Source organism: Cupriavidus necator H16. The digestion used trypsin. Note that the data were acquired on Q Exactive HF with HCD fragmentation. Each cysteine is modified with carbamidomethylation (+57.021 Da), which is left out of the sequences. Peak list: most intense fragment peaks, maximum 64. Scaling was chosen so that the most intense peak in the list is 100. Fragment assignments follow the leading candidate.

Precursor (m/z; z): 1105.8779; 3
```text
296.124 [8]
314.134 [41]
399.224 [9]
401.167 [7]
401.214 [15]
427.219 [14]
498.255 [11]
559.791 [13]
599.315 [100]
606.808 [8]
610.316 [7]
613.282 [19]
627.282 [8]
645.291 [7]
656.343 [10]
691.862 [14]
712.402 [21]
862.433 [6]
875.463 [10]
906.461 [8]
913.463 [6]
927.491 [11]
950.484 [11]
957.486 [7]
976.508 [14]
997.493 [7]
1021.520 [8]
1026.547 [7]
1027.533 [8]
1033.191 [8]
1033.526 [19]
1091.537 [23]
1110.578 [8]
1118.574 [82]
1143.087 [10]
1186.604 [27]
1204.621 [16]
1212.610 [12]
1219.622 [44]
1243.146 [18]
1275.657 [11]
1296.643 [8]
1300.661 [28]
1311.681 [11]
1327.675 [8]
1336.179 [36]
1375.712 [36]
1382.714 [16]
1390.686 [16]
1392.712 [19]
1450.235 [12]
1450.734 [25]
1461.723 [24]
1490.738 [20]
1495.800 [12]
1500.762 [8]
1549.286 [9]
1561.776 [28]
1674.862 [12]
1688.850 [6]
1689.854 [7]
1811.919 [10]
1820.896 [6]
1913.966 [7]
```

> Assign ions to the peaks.
950.484  y_8+
1021.520  y_9+
1118.574  y_10+
559.791  y_10++
1219.622  y_11+
610.316  y_11++
1375.712  y_13+
1490.738  y_14+
1561.776  y_15+
1674.862  y_16+
1811.919  y_17+
906.461  y_17++
1143.087  y_22++
1186.604  y_23++
1243.146  y_24++
1300.661  y_25++
1336.179  y_26++
1392.712  y_27++
1450.235  y_28++
1500.762  y_29++
1549.286  y_30++
1033.191  y_30+++
645.291  b_6+
1327.675  y_26-NH3++
627.282  b_6-H2O+
296.124  PTD-H2O internal
314.134  PTD internal
401.167  SPTD internal
427.219  PTDL internal
498.255  PTDLA internal
613.282  PTDLAD internal
1033.526  y_30+++ isotope
1450.734  y_28++ isotope

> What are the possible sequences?
MSPTDLADLSSATLTHLAN[Deamidated]GVTPAGNWTGLFR, probability 99%